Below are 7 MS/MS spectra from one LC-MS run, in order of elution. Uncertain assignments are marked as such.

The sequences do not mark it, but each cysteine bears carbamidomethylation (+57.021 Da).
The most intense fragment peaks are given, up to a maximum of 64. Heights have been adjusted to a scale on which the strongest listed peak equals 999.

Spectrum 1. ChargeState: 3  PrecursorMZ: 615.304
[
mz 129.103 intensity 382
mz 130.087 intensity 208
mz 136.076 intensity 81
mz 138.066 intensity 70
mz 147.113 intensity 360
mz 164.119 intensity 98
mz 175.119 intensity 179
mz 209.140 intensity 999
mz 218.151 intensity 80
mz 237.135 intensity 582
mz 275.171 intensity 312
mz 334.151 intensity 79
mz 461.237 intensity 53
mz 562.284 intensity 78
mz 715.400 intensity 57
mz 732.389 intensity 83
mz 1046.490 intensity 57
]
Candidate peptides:
1. HVDFGEGRVDAVTGEGAK | probable, 90%
Peak annotations:
129.103 y1-H2O
130.087 y1-NH3
147.113 y1
209.140 a2
218.151 y2
237.135 b2
275.171 y3
334.151 b3-H2O
461.237 y5
562.284 y6
732.389 y8

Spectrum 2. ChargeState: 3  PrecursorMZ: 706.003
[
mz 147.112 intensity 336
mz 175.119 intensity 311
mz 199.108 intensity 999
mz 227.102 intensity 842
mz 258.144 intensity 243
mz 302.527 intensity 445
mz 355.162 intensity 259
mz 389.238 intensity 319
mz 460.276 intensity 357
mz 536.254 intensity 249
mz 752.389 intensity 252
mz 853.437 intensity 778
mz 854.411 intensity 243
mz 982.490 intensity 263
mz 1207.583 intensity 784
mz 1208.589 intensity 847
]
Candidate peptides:
1. GNQHVNSATPEQTYEALEK | probable, 90%
Peak annotations:
147.112 y1
199.108 int TP
227.102 int PE
258.144 y2-H2O
355.162 int PEQ
389.238 y3
460.276 y4
536.254 b5
752.389 y6
853.437 y7
1207.583 y10
1208.589 y10 iso1

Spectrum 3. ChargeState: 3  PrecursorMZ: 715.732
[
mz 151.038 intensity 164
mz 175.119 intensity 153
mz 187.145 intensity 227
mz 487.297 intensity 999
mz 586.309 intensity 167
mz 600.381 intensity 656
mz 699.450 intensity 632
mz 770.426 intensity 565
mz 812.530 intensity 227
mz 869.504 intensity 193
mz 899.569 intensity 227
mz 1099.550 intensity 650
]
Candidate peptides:
1. RFPGGALAVDDFSLVLPSRK | probable, 90%
Peak annotations:
487.297 y4
586.309 b6
600.381 y5
699.450 y6
770.426 b8
812.530 y7
869.504 b9
899.569 y8
1099.550 b11

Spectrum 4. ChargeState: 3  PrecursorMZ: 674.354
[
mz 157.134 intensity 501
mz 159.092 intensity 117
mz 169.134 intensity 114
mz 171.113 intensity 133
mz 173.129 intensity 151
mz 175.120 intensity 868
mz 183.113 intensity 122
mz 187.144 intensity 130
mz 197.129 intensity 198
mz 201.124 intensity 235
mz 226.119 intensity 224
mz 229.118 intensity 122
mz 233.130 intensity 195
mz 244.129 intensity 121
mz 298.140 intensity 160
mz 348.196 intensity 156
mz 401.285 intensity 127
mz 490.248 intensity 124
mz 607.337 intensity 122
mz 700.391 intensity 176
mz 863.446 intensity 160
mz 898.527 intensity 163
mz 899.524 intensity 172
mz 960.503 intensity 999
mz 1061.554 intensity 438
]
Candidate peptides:
1. LGTM[+15.9949]IDLSITPYFHQLR | probable, 90%
Peak annotations:
171.113 b2
173.129 int LS-CO
175.120 y1
183.113 int LS-H2O
201.124 int LS
229.118 int ID
700.391 y5
863.446 y6
960.503 b9
1061.554 b10

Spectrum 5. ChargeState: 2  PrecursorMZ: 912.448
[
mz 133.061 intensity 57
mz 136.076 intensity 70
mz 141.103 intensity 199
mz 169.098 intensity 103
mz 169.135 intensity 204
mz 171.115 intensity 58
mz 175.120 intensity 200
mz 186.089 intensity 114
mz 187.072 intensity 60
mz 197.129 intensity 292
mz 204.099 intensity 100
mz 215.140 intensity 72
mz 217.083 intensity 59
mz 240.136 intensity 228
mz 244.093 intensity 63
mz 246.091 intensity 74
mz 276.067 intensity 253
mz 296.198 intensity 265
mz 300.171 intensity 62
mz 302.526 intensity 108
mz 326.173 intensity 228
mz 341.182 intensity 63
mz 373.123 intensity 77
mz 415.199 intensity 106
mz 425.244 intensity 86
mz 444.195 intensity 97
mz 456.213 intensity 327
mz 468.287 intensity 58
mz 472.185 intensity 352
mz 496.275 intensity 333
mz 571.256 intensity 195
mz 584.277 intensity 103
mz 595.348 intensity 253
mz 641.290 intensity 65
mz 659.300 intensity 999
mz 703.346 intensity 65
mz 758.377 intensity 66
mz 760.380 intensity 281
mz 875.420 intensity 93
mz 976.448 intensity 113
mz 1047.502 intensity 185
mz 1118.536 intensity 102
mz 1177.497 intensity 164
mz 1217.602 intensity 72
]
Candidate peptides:
1. DCPVVPIDVAVPAATDQG | probable, 90%
Peak annotations:
186.089 y2-H2O
187.072 y2-NH3
204.099 y2
240.136 int PAA
276.067 b2
296.198 int PVV
326.173 int PID
341.182 int PAAT
373.123 b3
425.244 int VPID
444.195 a4
456.213 int PAATD
472.185 b4
496.275 int PIDVA
571.256 b5
595.348 int PIDVAV
641.290 y7-H2O
659.300 y7
758.377 y8

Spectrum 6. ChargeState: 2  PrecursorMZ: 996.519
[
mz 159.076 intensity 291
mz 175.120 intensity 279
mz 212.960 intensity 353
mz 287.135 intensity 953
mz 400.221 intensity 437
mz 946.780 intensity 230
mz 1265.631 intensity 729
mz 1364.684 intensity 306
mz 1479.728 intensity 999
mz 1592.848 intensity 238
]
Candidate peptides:
1. SAQLIDVDDLAEYIVTAR | probable, 90%
Peak annotations:
159.076 b2
175.120 y1
287.135 b3
400.221 b4
1265.631 y11
1364.684 y12
1479.728 y13
1592.848 y14

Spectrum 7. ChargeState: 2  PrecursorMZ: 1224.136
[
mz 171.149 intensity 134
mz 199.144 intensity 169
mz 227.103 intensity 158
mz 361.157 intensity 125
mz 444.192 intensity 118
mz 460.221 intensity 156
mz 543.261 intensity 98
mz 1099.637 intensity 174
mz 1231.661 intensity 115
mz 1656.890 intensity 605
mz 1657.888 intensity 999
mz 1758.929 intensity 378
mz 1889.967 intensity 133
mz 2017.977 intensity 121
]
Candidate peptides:
1. VVMTGAMTPTEVMGALELGVDVVK | possible, 60%
Peak annotations:
171.149 a2
199.144 b2
361.157 int MTGA
1099.637 y11
1656.890 y16
1657.888 y16 iso1

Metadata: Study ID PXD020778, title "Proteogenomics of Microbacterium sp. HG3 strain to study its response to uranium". The sample was taken from Microbacterium sp. The sample: strain: HG3. The digesting enzyme was trypsin. Note that the instrument was Q Exactive HF.